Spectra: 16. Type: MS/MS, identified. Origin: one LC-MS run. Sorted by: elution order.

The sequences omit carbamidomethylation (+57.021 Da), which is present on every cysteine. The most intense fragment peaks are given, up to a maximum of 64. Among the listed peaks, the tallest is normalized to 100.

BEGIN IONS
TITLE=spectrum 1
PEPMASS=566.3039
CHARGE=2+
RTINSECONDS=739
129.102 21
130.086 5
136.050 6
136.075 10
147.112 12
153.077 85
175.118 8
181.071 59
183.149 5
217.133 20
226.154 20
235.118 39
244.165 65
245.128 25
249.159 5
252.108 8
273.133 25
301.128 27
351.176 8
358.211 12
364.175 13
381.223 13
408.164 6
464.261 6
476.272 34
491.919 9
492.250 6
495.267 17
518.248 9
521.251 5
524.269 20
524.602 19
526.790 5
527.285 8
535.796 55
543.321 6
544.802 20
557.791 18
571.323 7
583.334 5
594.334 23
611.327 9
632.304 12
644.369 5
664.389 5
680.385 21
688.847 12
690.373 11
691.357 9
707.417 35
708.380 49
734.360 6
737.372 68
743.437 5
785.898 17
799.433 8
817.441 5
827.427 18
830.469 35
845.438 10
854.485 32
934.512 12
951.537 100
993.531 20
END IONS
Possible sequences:
1. [+43.0058]-HPFIVNHPK (confidence 99%)
Fragment matches:
951.537 y8
153.077 a1
244.165 y2
181.071 b1
708.380 internal PFIVNH
235.118 internal HP
707.417 y6
476.272 y8^2+
854.485 y7
245.128 internal PF
594.334 y5
129.102 y1-18
217.133 internal PF-28
226.154 y2-18
557.791 precursor-17^2+
495.267 y4
381.223 y3
358.211 internal PFI
934.512 y8-17
147.112 y1
252.108 internal NH
351.176 internal VNH
571.323 internal PFIVN
464.261 internal IVNH
734.360 b6-17
130.086 y1-17

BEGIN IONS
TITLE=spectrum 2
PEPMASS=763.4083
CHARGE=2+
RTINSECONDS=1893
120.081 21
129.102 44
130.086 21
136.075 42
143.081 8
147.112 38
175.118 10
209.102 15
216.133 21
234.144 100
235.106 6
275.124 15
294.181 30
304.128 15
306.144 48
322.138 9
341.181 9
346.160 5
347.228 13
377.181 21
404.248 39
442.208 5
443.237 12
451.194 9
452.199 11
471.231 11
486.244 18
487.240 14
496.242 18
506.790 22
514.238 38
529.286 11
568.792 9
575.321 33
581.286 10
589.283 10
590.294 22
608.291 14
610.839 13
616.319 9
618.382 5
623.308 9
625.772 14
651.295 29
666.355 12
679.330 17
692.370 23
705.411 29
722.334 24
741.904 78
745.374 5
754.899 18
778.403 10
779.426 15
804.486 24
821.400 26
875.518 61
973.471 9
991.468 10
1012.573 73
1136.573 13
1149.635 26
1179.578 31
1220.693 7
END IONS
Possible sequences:
1. [+43.0058]-VYAHHAVSTLGISK (confidence 99%)
Fragment matches:
234.144 y2
1012.573 y10
875.518 y9
306.144 b2
129.102 y1-18
136.075 imm(Y)
404.248 y4
514.238 b4
147.112 y1
575.321 y11^2+
1179.578 b11
705.411 y7
651.295 b5
821.400 b7
1149.635 y11
722.334 b6
804.486 y8
692.370 y13^2+
590.294 b11^2+
506.790 y10^2+
216.133 y2-18
377.181 b3
130.086 y1-17
754.899 precursor-17^2+
486.244 a4
496.242 b9-18^2+
275.124 internal HH
209.102 internal AH
347.228 y3
610.839 y12^2+
581.286 b11-18^2+
991.468 b9-18
143.081 b1
235.106 internal YA
346.160 internal AHH
618.382 y6

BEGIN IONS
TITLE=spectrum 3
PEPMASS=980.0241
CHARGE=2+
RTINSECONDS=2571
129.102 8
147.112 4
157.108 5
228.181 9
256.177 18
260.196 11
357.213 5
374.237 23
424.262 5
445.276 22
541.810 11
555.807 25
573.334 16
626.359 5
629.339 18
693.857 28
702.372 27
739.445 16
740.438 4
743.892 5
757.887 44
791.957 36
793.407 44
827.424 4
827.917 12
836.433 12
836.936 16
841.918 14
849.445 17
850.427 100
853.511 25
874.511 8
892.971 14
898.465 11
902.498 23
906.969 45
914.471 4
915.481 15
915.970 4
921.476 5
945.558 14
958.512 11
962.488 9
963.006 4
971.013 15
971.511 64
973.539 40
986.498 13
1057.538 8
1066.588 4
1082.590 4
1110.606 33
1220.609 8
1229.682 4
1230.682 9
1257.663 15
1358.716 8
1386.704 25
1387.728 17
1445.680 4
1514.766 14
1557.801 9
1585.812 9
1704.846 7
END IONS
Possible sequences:
1. RVPATTLYAHFEQANIK (confidence 99%)
Fragment matches:
850.427 b15^2+
971.511 precursor-17^2+
906.969 b16^2+
793.407 b14^2+
757.887 b13^2+
973.539 b9
1110.606 b10
693.857 b12^2+
702.372 y6
555.807 b10^2+
1386.704 b12
902.498 b8
374.237 y3
445.276 y4
629.339 b11^2+
256.177 b2
849.445 y7
739.445 b7
573.334 y5
1257.663 b11
971.013 precursor-18^2+
892.971 y16-18^2+
841.918 b15-17^2+
1514.766 b13
986.498 y8
898.465 b16-17^2+
260.196 y2
228.181 a2
1557.801 a14
1585.812 b14
1220.609 y10
129.102 y1-18
1057.538 y9
874.511 a8
1358.716 a12
626.359 b6
424.262 b4
357.213 y3-17
1229.682 a11
147.112 y1

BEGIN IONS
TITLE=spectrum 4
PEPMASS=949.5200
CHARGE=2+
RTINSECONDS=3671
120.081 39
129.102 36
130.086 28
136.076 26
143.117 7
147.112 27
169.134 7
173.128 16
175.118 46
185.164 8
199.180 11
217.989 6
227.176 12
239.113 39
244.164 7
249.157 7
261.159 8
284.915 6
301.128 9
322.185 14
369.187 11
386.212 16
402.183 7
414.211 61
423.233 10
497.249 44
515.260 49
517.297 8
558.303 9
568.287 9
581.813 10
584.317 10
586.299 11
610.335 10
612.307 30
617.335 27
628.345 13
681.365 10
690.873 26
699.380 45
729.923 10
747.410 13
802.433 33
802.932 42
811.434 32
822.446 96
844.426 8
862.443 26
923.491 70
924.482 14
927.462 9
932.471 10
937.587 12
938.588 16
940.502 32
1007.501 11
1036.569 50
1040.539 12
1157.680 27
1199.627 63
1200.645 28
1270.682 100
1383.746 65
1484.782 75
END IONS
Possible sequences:
1. IYHTIAYLTPLPQ[+0.9840]PNR (confidence 85%)
2. something else (confidence 15%)
Fragment matches:
1270.682 y11
822.446 y7
1484.782 y13
923.491 y8
1383.746 b12
1199.627 y10
414.211 b3
1036.569 y9
515.260 b4
175.118 y1
699.380 b6
497.249 b4-18
802.932 y14-17^2+
239.113 internal HT
802.433 y14-18^2+
811.434 y14^2+
940.502 precursor-18^2+
612.307 y5
136.076 imm(Y)
862.443 b7
386.212 y3
628.345 b5
369.187 y3-17
423.233 internal HTIA
610.335 b5-18
681.365 b6-18
301.128 internal YH
844.426 b7-18
249.157 a2

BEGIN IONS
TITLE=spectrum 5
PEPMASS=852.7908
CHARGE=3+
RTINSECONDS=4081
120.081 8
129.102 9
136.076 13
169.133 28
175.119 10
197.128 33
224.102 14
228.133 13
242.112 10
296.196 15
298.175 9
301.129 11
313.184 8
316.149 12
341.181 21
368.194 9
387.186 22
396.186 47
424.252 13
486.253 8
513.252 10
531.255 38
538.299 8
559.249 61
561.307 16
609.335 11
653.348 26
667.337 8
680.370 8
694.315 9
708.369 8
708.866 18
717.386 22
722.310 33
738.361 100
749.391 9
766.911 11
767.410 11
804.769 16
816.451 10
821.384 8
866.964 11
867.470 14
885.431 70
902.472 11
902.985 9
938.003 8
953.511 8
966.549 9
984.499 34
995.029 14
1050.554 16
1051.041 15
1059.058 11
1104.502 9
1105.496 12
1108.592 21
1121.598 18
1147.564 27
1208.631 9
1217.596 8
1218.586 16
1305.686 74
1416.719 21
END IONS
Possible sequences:
1. [+43.0058]-TPVVQNAASIVQPSPAHVGQQGLSK (confidence 99%)
Fragment matches:
1305.686 y13
653.348 y13^2+
717.386 y7
341.181 b3
1416.719 y14-17
1108.592 y22^2+
708.866 y14-17^2+
1121.598 y11
1050.554 y21-17^2+
804.769 y24^3+
561.307 y11^2+
296.196 internal PVV
995.029 y20^2+
867.470 y17^2+ isotope
224.102 b2-18
424.252 internal PVVQ
767.410 y15^2+ isotope
866.964 y17^2+
766.911 y15^2+
609.335 internal PVVQNA
902.472 y18^2+
1059.058 y21^2+
816.451 y8
242.112 b2
129.102 y1-18
1208.631 y12
953.511 y9
938.003 y19^2+
313.184 a3
708.369 y14-18^2+
538.299 internal PVVQN

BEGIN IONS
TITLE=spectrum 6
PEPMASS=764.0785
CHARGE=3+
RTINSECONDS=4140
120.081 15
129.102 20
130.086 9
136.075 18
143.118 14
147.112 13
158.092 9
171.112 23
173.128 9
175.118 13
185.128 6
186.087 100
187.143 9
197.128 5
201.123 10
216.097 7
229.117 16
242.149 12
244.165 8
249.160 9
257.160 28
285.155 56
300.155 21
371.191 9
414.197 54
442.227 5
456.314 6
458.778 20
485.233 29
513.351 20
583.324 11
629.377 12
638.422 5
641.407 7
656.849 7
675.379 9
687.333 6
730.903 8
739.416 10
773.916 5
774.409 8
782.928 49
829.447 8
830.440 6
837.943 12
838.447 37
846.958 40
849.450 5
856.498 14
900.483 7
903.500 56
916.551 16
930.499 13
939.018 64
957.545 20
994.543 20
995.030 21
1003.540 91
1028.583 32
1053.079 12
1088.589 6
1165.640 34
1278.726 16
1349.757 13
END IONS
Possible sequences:
1. [+43.0058]-AAVEALQSQALHATSQQPLRK (confidence 99%)
Fragment matches:
186.087 b2
1003.540 y18^2+
939.018 y17^2+
903.500 y16^2+
285.155 b3
414.197 b4
782.928 y14^2+
846.958 y15^2+
838.447 y15-17^2+
1165.640 y10
1028.583 y9
485.233 b5
257.160 a3
171.112 internal AV
300.155 internal AVE
995.030 y18-17^2+
994.543 y18-18^2+
129.102 y1-18
957.545 y8
513.351 y4
1278.726 y11
229.117 internal VE
143.118 internal AV-28
856.498 y7
930.499 y17-17^2+
147.112 y1
1349.757 y12
1053.079 y19^2+
242.149 internal LQ
583.324 y10^2+
201.123 internal VE-28
739.416 y13^2+
675.379 y12^2+
371.191 internal AVEA
158.092 a2
130.086 y1-17
730.903 y13-17^2+
774.409 y14-17^2+
641.407 y5
216.097 internal QS
1088.589 y20^2+
185.128 internal AL
773.916 y14-18^2+
442.227 internal EALQ

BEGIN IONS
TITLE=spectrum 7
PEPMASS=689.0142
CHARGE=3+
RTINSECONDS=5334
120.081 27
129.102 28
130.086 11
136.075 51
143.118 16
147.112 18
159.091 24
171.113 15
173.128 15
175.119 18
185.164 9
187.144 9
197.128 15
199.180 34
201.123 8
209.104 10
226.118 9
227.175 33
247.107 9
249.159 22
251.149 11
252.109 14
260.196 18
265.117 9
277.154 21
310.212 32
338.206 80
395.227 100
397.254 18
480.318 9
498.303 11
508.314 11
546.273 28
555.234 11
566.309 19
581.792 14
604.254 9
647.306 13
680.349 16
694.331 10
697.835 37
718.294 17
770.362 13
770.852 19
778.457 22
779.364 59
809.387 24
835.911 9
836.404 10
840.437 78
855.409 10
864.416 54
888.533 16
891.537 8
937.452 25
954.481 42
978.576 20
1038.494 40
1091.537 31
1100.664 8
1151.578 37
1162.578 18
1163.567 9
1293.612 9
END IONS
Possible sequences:
1. [-17.0265]-QLIGLYTMAHNPNMTHLK (confidence 99%)
Fragment matches:
395.227 b4
338.206 b3
840.437 y7
779.364 y13^2+
864.416 y15^2+
136.075 imm(Y)
954.481 y8
697.835 y12^2+
199.180 internal LI-28
227.175 internal LI
310.212 a3
1091.537 y9
129.102 y1-18
546.273 y9^2+
937.452 y8-17
249.159 internal LY-28
277.154 internal LY
770.852 y13-17^2+
1162.578 y10
260.196 y2
147.112 y1
397.254 y3
143.118 internal IG-28
197.128 a2
171.113 internal IG
581.792 y10^2+
252.109 internal HN
647.306 y11^2+
770.362 y13-18^2+
130.086 y1-17
508.314 b5
498.303 y4
251.149 internal HL
209.104 internal AH
855.409 y15-18^2+
694.331 internal PNMTHL
265.117 internal YT
480.318 a5
1293.612 y11
835.911 y14^2+
247.107 internal YT-18

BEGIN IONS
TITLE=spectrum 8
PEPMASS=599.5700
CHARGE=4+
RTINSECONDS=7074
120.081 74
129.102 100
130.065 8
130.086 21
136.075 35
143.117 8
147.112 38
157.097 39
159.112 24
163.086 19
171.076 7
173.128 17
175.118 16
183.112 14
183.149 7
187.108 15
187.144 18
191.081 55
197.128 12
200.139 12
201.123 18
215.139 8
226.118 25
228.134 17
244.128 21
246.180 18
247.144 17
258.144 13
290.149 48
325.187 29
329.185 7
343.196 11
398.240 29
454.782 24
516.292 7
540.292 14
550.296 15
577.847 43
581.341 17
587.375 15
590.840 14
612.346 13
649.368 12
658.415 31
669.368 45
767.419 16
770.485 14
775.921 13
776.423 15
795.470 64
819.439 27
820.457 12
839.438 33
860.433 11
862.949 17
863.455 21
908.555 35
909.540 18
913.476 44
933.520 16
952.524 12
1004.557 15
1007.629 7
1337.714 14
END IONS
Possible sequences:
1. [+43.0058]-ISVAGVTSSNVGYLAHAIHQVTK (confidence 98%)
Fragment matches:
129.102 a1
669.368 y12^2+
913.476 y17^2+
157.097 b1
147.112 y1
136.075 imm(Y)
325.187 b3-18
819.439 y15^2+
226.118 b2-18
863.455 y16^2+ isotope
130.086 y1-17
244.128 b2
228.134 internal VAG
862.949 y16^2+
933.520 y8
767.419 y14-17^2+
1004.557 y9
776.423 y14^2+ isotope
1337.714 y12
612.346 y5
775.921 y14^2+
258.144 internal SVA
343.196 b3

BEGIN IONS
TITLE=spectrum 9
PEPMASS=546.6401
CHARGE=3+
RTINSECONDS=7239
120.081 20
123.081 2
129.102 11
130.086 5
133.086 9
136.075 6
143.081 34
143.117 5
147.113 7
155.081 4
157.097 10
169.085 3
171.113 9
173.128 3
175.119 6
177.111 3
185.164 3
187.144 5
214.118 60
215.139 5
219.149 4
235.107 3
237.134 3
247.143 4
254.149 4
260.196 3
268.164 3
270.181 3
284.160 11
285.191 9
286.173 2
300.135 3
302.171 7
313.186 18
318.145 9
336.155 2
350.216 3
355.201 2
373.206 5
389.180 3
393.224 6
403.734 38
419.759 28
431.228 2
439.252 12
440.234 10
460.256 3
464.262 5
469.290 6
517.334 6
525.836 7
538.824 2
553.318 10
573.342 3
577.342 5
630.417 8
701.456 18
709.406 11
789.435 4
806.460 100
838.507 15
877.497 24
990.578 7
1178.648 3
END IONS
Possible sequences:
1. [+43.0058]-VAVFSTLAPGVLHGAR (confidence 99%)
Fragment matches:
806.460 y8
214.118 b2
403.734 y8^2+
143.081 b1
877.497 y9
120.081 imm(F)
313.186 b3
439.252 y9^2+
284.160 internal STL-18
709.406 y7
129.102 internal GV-28
157.097 internal GV
553.318 y5
440.234 y4
171.113 internal AV
318.145 internal FST-18
285.191 a3
990.578 y10
302.171 internal STL
175.119 y1
187.144 internal TL-28
143.117 internal AV-28
215.139 internal TL
373.206 internal STLA
219.149 internal VF-28
789.435 y8-17
155.081 internal PG
254.149 internal PGV
247.143 internal VF
235.107 internal FS
268.164 internal TLA-18
350.216 internal VLH
460.256 b4
270.181 internal GVL
1178.648 y12
336.155 internal FST
286.173 internal TLA

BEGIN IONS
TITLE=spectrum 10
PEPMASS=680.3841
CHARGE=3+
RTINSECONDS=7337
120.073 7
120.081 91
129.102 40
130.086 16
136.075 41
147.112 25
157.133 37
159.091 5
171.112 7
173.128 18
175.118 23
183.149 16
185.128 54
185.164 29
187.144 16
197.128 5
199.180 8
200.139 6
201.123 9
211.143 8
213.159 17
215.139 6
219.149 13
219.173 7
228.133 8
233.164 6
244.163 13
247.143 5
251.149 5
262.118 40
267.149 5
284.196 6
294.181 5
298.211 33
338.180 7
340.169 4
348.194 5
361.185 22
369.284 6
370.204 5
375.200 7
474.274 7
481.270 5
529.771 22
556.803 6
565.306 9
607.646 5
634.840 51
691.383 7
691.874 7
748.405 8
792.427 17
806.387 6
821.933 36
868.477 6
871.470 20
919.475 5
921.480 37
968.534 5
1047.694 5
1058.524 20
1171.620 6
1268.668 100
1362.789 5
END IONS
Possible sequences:
1. LALVFNIPLHQ[+0.9840]INQVYR (confidence 95%)
Fragment matches:
1268.668 y10
120.081 imm(F)
185.128 b2
634.840 y10^2+
136.075 imm(Y)
262.118 internal FN
157.133 a2
921.480 y7
821.933 y13^2+
298.211 b3
185.164 internal LV-28
175.118 y1
361.185 internal VFN
529.771 y8^2+
871.470 y14^2+
1058.524 y8
792.427 y6
213.159 internal LV
183.149 internal IP-28
219.149 internal VF-28
565.306 y4
228.133 internal NI
211.143 internal IP
748.405 y12^2+
338.180 y2
375.200 internal FNI
691.383 y11^2+
284.196 internal ALV
200.139 internal NI-28
1171.620 y9
247.143 internal VF
251.149 internal LH

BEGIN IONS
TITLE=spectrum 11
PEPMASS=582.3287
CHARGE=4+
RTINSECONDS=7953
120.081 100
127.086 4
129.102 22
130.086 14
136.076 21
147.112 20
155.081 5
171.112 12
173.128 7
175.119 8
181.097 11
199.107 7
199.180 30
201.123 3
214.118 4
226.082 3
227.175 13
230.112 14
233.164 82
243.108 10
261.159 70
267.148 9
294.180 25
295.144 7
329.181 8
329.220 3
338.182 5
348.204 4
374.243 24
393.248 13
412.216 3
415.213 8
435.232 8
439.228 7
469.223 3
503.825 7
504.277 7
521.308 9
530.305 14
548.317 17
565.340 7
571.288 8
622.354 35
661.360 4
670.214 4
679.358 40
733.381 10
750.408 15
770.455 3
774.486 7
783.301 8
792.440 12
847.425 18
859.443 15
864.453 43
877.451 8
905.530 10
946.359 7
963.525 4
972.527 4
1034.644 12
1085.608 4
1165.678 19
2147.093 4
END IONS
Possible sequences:
1. FLIIPLHSLMPTVNQTQVFK (confidence 99%)
Fragment matches:
120.081 imm(F)
233.164 a2
261.159 b2
864.453 y7
679.358 internal PLHSLM
622.354 y5
199.180 internal LI-28
294.180 y2
374.243 b3
129.102 y1-18
147.112 y1
1165.678 b10
847.425 y7-17
548.317 internal PLHSL
750.408 y6
230.112 internal QT
130.086 y1-17
227.175 internal LI
393.248 y3
171.112 internal PT-28
1034.644 b9
181.097 internal PT-18
243.108 internal NQ
733.381 y6-17
521.308 y4
435.232 internal PLHS
329.181 internal TQV
199.107 internal PT
504.277 y4-17
173.128 internal SL-28
338.182 internal LHS
963.525 y8
214.118 internal VN
348.204 internal PLH
201.123 internal SL
469.223 internal HSLM
412.216 internal PTVN

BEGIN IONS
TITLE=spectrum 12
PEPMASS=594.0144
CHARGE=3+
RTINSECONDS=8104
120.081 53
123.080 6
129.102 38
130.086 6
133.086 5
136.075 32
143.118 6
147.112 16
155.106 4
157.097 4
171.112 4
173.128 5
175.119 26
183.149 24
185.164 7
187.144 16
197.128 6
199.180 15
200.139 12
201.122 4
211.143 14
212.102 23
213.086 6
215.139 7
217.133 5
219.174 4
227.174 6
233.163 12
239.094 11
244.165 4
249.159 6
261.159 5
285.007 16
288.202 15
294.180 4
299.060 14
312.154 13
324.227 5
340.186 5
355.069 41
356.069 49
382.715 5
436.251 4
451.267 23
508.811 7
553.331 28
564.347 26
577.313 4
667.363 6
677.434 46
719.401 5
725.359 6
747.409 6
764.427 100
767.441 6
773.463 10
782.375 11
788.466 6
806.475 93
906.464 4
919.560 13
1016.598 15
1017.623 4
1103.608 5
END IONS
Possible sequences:
1. KLPDVPNPLQ[+0.9840]ILYIR (confidence 99%)
Fragment matches:
764.427 b7
806.475 y6
677.434 y5
136.075 imm(Y)
553.331 b5
175.119 y1
564.347 y4
183.149 internal LP-28
212.102 internal PN
451.267 y3
288.202 y2
199.180 internal IL-28
211.143 internal LP
312.154 internal PDV
919.560 y7
508.811 y8^2+
213.086 internal PD
747.409 b7-17
227.174 internal IL
197.128 internal VP
1103.608 b10
382.715 b7^2+
340.186 internal PLQ[+0.9840]
436.251 b4-18

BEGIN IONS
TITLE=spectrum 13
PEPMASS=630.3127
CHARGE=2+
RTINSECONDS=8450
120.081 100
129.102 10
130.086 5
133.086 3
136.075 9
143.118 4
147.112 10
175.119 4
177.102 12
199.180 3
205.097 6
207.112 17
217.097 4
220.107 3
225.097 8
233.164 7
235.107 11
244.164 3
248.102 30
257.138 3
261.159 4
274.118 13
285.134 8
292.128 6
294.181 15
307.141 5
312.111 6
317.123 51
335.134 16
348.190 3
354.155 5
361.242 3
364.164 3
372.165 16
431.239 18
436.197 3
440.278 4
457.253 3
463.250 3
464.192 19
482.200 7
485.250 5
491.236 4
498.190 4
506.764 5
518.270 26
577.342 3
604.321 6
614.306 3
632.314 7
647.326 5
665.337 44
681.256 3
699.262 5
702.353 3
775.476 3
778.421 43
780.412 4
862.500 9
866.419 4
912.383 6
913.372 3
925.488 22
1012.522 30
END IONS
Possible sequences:
1. [+43.0058]-GFSFLFSHFK (confidence 99%)
Fragment matches:
120.081 imm(F)
317.123 b3-18
665.337 y5
778.421 y6
248.102 b2
1012.522 y8
518.270 y4
925.488 y7
464.192 b4-18
431.239 y3
207.112 internal FS-28
372.165 internal FSH
335.134 b3
294.181 y2
235.107 internal FS
147.112 y1
129.102 y1-18
225.097 internal SH
285.134 internal HF
482.200 b4
233.164 internal FL-28
130.086 y1-17
647.326 y5-18
506.764 y8^2+
485.250 internal LFSH
307.141 a3
354.155 internal FSH-18
217.097 internal FS-18
261.159 internal FL
257.138 internal HF-28
348.190 internal SFL
220.107 a2
463.250 y7^2+

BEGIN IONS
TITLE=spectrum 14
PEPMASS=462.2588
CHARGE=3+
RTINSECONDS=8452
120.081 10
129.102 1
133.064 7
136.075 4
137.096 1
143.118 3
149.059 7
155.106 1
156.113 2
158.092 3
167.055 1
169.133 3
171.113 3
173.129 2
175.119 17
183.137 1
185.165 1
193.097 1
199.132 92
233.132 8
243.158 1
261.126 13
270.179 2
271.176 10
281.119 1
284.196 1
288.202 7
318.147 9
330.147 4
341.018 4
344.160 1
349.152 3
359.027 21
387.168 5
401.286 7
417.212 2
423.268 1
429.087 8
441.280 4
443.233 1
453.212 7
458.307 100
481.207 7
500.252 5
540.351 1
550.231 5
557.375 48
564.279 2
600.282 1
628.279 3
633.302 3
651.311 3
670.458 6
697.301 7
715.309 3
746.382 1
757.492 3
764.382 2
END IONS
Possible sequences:
1. M[+15.9949]LGYFSLVGLLR (confidence 99%)
Fragment matches:
458.307 y4
557.375 y5
175.119 y1
261.126 b2
271.176 y2-17
120.081 imm(F)
318.147 b3
233.132 a2
697.301 b6-18
288.202 y2
481.207 b4
401.286 y3
453.212 a4
670.458 y6
136.075 imm(Y)
441.280 y4-17
757.492 y7
158.092 y1-17
628.279 b5
651.311 b6-64
715.309 b6
143.118 internal LG-28
171.113 internal LG
564.279 b5-64
270.179 internal LVG
417.212 b4-64
284.196 internal GLL
600.282 a5
540.351 y5-17

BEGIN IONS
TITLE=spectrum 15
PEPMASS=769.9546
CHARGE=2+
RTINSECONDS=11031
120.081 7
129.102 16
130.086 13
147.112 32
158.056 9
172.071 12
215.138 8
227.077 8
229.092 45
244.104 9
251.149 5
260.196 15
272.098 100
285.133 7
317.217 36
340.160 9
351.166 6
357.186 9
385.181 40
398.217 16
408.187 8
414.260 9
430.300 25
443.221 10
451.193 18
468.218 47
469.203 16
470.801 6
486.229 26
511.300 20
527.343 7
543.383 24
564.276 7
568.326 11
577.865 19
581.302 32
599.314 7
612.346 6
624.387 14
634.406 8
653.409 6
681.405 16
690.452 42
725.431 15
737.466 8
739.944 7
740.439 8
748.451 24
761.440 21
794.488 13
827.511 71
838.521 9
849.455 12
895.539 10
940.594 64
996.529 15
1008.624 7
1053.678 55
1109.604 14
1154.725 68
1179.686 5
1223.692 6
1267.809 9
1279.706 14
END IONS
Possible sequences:
1. [+43.0058]-GGNLTLLHFLLGLK (confidence 99%)
Fragment matches:
272.098 b3
827.511 y7
1154.725 y10
940.594 y8
1053.678 y9
468.218 b5-18
690.452 y6
385.181 b4
317.217 y3
581.302 b6-18
147.112 y1
486.229 b5
430.300 y4
543.383 y5
761.440 precursor-17^2+
511.300 internal LLHF
577.865 y10^2+
398.217 internal LHF
129.102 y1-18
469.203 b5-17
996.529 b9
260.196 y2
1279.706 b12
1109.604 b10
130.086 y1-17
849.455 b8
172.071 internal GN
158.056 b2
357.186 a4
244.104 a3
1267.809 y11
414.260 y7^2+
215.138 internal LT
634.406 y11^2+
599.314 b6
285.133 internal HF
120.081 imm(F)
527.343 y9^2+
470.801 y8^2+
251.149 internal LH

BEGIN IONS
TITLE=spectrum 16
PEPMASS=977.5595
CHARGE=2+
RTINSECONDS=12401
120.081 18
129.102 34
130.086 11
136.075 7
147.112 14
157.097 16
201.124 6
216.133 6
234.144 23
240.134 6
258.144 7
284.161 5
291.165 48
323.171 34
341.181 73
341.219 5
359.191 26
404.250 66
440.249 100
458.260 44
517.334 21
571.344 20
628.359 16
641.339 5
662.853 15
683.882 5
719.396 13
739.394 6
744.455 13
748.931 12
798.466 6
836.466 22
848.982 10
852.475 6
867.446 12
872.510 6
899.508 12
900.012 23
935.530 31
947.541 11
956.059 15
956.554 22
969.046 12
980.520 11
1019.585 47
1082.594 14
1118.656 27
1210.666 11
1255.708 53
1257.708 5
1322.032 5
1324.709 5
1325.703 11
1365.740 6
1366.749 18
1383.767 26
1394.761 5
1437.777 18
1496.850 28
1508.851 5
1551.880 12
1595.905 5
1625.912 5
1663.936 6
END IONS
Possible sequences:
1. [+43.0058]-ITTVIQHVFQNLILGSK (confidence 99%)
Fragment matches:
440.249 b4-18
341.181 b3-18
404.250 y4
1255.708 y11
291.165 y3
1019.585 y9
458.260 b4
129.102 a1
935.530 b8
1496.850 y13
1118.656 y10
1383.767 y12
359.191 b3
900.012 y16^2+ isotope
234.144 y2
836.466 b7
517.334 y5
571.344 b5
1366.749 y12-17
120.081 imm(F)
1437.777 b12
628.359 y11^2+
157.097 b1
662.853 b11^2+
147.112 y1
1082.594 b9
719.396 b12^2+
744.455 y7
969.046 precursor-17^2+
748.931 y13^2+
899.508 y16^2+
130.086 y1-17
1210.666 b10
848.982 y15^2+
258.144 b2
852.475 b15-17^2+
798.466 y14^2+
1663.936 b14
240.134 b2-18
872.510 y8
201.124 internal TV
216.133 y2-18
341.219 internal VIQ
683.882 y12-17^2+
1324.709 b11
1595.905 y14

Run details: Sample source (organism): Homo sapiens. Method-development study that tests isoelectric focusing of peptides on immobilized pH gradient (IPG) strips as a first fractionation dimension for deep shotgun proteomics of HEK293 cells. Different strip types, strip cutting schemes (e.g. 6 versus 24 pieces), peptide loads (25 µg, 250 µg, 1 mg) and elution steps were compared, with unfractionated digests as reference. HEK293 protein digest; peptides focused on 7 cm IPG strips (pH 3-10 linear or other gradients), strips cut into pieces, peptides eluted and analysed by LC-MS/MS on a Q Exactive. Experimental condition: run type: fraction series; strain: HEK293; material: cells; dose: 1 mg peptide; fraction: 06. The protein sample was treated with trypsin for digestion. Which fragmentation method? HCD.